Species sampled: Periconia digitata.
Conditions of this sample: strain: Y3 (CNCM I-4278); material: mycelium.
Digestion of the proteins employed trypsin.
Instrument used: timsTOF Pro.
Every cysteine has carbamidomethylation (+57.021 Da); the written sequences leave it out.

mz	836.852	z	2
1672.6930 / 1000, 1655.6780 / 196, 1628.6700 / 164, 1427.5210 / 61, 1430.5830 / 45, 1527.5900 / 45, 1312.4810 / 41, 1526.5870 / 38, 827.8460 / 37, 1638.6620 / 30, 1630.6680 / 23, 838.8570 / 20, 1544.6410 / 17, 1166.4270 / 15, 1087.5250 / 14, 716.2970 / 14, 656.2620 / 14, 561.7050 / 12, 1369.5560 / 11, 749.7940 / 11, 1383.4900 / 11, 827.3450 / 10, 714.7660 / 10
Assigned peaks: 1672.6930 is prec, 1427.5210 is b13, 1430.5830 is y13, 1527.5900 is b14 13C, 1526.5870 is b14, 827.8460 is prec-H2O²⁺
Proposed peptides:
#1 NQAAMNPANTVFDVK with an iron(III) ion in place of three protons (+52.911 Da) (unlocalised): 40%